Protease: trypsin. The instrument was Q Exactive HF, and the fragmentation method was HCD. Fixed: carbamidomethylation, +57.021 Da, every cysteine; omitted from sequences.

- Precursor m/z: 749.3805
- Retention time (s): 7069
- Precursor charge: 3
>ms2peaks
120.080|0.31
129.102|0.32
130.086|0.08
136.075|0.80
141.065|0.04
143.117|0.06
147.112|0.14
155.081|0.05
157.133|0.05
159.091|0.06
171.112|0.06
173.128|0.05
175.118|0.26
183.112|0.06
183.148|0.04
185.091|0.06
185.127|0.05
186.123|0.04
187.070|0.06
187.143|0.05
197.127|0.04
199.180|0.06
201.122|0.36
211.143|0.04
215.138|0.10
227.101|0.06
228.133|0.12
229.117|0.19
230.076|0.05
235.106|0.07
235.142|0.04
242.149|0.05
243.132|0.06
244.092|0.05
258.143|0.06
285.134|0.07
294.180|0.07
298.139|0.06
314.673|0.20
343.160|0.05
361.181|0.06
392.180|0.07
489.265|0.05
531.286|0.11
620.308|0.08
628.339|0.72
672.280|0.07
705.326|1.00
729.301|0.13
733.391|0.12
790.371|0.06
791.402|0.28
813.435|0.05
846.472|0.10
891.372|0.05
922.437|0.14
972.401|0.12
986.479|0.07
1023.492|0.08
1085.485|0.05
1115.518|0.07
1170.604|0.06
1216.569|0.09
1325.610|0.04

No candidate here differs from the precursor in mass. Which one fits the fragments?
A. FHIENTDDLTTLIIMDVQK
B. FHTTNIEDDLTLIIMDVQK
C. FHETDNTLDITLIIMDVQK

The answer is A.

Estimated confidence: confident, 99%
Ions assigned: 129.102: y1-18; 120.080: immonium F; 147.112: y1; 733.391: y6; 972.401: b8; 846.472: y7; 130.086: y1-17; 620.308: y5; 285.134: b2; 986.479: b17(2+); 258.143: y2-17; 489.265: y4; 1085.485: b9